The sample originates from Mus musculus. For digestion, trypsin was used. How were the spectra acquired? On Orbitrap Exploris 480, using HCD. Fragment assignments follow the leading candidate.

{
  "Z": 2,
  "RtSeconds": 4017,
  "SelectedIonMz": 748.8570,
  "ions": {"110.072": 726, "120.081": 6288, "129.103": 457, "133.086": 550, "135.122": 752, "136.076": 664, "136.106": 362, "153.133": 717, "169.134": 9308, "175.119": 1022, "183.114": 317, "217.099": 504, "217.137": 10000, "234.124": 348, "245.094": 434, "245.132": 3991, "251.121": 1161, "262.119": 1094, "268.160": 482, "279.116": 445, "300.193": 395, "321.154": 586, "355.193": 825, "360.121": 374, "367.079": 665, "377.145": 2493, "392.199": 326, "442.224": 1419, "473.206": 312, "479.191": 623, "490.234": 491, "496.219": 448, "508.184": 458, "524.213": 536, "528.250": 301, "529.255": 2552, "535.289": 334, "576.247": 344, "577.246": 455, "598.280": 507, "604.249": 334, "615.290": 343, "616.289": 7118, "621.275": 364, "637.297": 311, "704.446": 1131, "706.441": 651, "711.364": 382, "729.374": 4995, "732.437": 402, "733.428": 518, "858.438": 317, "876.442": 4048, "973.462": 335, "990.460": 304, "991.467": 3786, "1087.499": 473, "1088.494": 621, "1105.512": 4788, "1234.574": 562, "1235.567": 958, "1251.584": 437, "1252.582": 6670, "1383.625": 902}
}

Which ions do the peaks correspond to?
mz,ion
153.133,y1
268.160,y2
355.193,y3
442.224,y4
529.255,y5
616.289,y6
729.374,y7
876.442,y8
991.467,y9
1105.512,y10
1252.582,y11
1383.625,y12
245.132,b2
392.199,b3
621.275,b5
135.122,y1-H2O
136.106,y1-NH3
598.280,y6-H2O
711.364,y7-H2O
858.438,y8-H2O
973.462,y9-H2O
1087.499,y10-H2O
1088.494,y10-NH3
1234.574,y11-H2O
604.249,b5-NH3
217.137,a2
234.124,internal FN-CO
251.121,internal MF-CO
262.119,internal FN
279.116,internal MF
377.145,internal FND
490.234,internal NDFL
508.184,internal MFND
524.213,internal FNDF
120.081,Imm-F

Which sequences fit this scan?
LMFNDFLSSSSDK[Label:13C(6)]
Est. probability: 0.99

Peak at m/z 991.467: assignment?
That peak, m/z 991.467, is y9: the last 9 residues (DFLSSSSDK), charge 1+.